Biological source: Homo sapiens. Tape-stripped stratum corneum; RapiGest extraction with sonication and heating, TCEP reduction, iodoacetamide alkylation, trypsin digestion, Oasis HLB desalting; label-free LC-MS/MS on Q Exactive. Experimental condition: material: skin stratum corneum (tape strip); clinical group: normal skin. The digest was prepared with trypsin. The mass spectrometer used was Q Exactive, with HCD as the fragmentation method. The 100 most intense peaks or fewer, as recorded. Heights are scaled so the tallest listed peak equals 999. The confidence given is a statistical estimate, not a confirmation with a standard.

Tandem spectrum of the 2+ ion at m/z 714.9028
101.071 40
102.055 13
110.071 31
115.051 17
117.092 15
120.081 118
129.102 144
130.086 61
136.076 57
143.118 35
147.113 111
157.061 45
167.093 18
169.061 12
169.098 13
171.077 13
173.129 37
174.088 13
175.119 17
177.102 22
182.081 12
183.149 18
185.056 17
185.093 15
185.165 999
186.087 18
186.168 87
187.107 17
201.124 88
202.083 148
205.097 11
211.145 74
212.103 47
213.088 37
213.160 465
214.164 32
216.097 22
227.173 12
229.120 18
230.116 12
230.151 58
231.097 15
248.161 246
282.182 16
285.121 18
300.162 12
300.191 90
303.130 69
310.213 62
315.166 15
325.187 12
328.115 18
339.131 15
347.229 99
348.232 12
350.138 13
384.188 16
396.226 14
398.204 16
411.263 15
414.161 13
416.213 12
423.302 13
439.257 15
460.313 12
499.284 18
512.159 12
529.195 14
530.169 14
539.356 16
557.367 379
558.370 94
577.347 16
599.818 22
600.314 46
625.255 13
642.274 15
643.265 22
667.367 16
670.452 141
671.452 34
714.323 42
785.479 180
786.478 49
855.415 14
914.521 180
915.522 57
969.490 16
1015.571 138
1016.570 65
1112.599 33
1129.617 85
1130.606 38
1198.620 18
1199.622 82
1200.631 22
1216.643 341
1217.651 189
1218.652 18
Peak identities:
185.165  a2
213.160  b2
557.367  y5
1216.643  y11
248.161  y2
1217.651  y11+i
914.521  y8
785.479  y7
202.083  int(SN)
129.102  y1-H2O
670.452  y6
1015.571  y9
147.113  y1
347.229  y3
558.370  y5+i
300.191  b3
201.124  int(LS)
186.168  a2+i
1129.617  y10
1199.622  y11-NH3
211.145  int(LP)
303.130  int(SNT)
1016.570  y9+i
310.213  int(PLV)
130.086  y1-NH3
230.151  y2-H2O
915.522  y8+i
786.478  y7+i
600.314  y11-NH3(2+)
173.129  int(LS-CO)
213.088  int(TE-H2O)
671.452  y6+i
214.164  b2+i
599.818  y11-H2O(2+)
216.097  int(NT)
1200.631  y11-NH3+i
183.149  int(LP-CO)
285.121  int(SNT-H2O)
1198.620  y11-H2O
1218.652  y11+2i
499.284  y9-H2O(2+)
229.120  int(DL)
539.356  y5-H2O
969.490  b9
282.182  b3-H2O
439.257  int(DLPL)
315.166  int(LSN)
411.263  int(PLVT)
231.097  int(TE)
855.415  b8-NH3
396.226  b4-H2O
102.055  E immonium
174.088  int(SN-CO)
460.313  y4
348.232  y3+i
416.213  int(LSNT)
Best match: VLSNTEDLPLVTK
Reliability: 0.99
Modified residues: none
Chemical formula: C63H109N15O22
Precursor error: +2.7 ppm
Precursor neutral mass: 1427.791 Da
Order taken from the database: V1-L2